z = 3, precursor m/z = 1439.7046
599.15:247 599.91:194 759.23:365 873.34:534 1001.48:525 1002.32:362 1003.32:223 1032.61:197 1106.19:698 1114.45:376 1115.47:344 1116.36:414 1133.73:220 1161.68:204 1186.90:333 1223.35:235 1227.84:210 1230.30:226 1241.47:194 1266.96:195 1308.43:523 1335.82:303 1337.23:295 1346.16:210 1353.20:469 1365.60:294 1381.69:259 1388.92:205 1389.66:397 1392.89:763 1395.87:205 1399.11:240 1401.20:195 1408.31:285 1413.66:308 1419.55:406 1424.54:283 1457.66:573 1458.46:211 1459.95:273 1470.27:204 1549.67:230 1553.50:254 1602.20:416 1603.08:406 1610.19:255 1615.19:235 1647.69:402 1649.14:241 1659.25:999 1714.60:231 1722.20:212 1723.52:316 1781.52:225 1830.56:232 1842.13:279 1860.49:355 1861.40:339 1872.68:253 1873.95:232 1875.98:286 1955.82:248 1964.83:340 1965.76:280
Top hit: FLGPEIFFHPEFAN(+0.98)PDFTQPISEVVDEVIQNC(+57.02)PIDVR
Probability correct: 35%
Alternatives: FLGPEIFFHPEFANPDFTQPISEVVDEVIQNC(+57.02)PIDVR at M+1 (20%); FLGPEIFFHPEFANPDFTQ(+0.98)PISEVVDEVIQNC(+57.02)PIDVR (20%)
Matched peaks (first sequence): 599.15 -> y5, 759.23 -> y6, 873.34 -> y7, 1001.48 -> y8, 1114.45 -> y9, 1457.66 -> y12, 1335.82 -> y23²⁺, 1392.89 -> y24²⁺, 1615.19 -> y28²⁺, 1353.20 -> y35³⁺, 1647.69 -> b14, 1223.35 -> b21²⁺, 1266.96 -> b22²⁺, 1602.20 -> b28²⁺, 1659.25 -> b29²⁺, 1964.83 -> b34²⁺, 1032.61 -> y18-H2O²⁺, 1955.82 -> b34-H2O²⁺, 1002.32 -> y8 isotope

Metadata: Proteins were digested with trypsin. The data were collected using CID fragmentation. Fragments were measured at unit resolution, so match them within 0.5 m/z.